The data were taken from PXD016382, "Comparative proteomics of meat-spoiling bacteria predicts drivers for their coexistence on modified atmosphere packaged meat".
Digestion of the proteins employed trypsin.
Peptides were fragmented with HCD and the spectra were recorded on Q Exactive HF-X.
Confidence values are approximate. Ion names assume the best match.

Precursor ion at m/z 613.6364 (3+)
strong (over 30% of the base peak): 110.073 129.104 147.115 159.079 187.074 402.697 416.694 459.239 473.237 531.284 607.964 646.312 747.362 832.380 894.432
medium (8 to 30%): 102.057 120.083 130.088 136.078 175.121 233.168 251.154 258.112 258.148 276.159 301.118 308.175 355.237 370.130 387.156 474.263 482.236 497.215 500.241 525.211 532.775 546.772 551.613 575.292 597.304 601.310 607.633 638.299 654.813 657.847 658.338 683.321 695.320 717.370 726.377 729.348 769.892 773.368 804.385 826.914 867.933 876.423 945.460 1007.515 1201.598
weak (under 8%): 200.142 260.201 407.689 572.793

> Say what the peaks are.
102.057 (imm E), 110.073 (imm H), 120.083 (imm F), 129.104 (y1-H2O), 130.088 (y1-NH3), 147.115 (y1), 159.079 (a2), 187.074 (b2), 251.154 (internal-HL), 258.148 (y2-H2O), 276.159 (y2), 301.118 (b3), 308.175 (internal-HLG), 407.689 (b8-H2O++), 416.694 (b8++), 473.237 (b9++), 474.263 (y4), 497.215 (a5), 525.211 (b5), 531.284 (y5), 546.772 (b10++), 551.613 (y15+++), 572.793 (y10++), 575.292 (y16+++), 607.633 (precursor-H2O+++), 607.964 (precursor-NH3+++), 638.299 (b6), 646.312 (y6), 654.813 (b12++), 657.847 (y12++), 683.321 (b13++), 695.320 (b7), 717.370 (y13-H2O++), 726.377 (y13++), 729.348 (y7-H2O), 747.362 (y7), 769.892 (y14++), 773.368 (b15-H2O++), 804.385 (a8), 826.914 (y15++), 832.380 (b8), 876.423 (y8-H2O), 894.432 (y8), 945.460 (b9), 1007.515 (y9), 1201.598 (y11)

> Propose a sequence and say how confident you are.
{"DANSHLGHLFTDGPTEK": "high, 99%"}